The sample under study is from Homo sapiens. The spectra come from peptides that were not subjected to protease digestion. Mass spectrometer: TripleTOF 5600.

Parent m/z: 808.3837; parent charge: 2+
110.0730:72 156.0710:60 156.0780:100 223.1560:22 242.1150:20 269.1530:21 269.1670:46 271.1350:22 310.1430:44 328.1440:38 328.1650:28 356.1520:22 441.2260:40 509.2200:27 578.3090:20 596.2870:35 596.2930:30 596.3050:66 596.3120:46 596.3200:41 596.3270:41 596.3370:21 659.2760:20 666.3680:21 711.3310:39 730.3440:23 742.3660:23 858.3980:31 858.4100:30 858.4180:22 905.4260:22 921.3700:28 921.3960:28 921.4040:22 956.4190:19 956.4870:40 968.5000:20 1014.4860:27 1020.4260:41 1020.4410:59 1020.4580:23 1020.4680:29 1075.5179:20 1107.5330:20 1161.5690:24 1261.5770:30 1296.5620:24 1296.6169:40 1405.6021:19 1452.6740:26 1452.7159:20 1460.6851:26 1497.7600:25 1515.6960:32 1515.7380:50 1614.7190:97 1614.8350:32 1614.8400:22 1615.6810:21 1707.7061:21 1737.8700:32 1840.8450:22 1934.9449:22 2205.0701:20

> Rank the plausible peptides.
1. VPSGNM(+15.99)GVFDPTEIH (confident, 99%)

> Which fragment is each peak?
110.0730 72 imm. H
156.0710 60 unassigned
156.0780 100 y1
223.1560 22 unassigned
242.1150 20 internal PSG
269.1530 21 unassigned
269.1670 46 y2
271.1350 22 unassigned
310.1430 44 unassigned
328.1440 38 unassigned
328.1650 28 unassigned
356.1520 22 internal PSGN
441.2260 40 unassigned
509.2200 27 unassigned
578.3090 20 y5-H2O
596.2870 35 unassigned
596.2930 30 unassigned
596.3050 66 y5
596.3120 46 unassigned
596.3200 41 unassigned
596.3270 41 unassigned
596.3370 21 unassigned
659.2760 20 b7
666.3680 21 unassigned
711.3310 39 y6
730.3440 23 unassigned
742.3660 23 unassigned
858.3980 31 y7
858.4100 30 unassigned
858.4180 22 unassigned
905.4260 22 b9
921.3700 28 unassigned
921.3960 28 unassigned
921.4040 22 unassigned
956.4190 19 unassigned
956.4870 40 unassigned
968.5000 20 unassigned
1014.4860 27 y9
1020.4260 41 unassigned
1020.4410 59 b10
1020.4580 23 unassigned
1020.4680 29 unassigned
1075.5179 20 unassigned
1107.5330 20 unassigned
1161.5690 24 y10
1261.5770 30 unassigned
1296.5620 24 unassigned
1296.6169 40 unassigned
1405.6021 19 unassigned
1452.6740 26 y14-CH4SO
1452.7159 20 unassigned
1460.6851 26 b14
1497.7600 25 unassigned
1515.6960 32 unassigned
1515.7380 50 unassigned
1614.7190 97 unassigned
1614.8350 32 unassigned
1614.8400 22 unassigned
1615.6810 21 unassigned
1707.7061 21 unassigned
1737.8700 32 unassigned
1840.8450 22 unassigned
1934.9449 22 unassigned
2205.0701 20 unassigned

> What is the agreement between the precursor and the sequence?
Expected m/z 808.3747; deviation +11.2 ppm.

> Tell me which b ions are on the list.
b7, b9, b10 and b14.

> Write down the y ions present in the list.
y1, y2, y5, y6, y7, y9 and y10.

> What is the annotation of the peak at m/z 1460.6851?
m/z 1460.6851 is identified as b14, representing the first 14 residues (VPSGNMGVFDPTEI), charge 1+.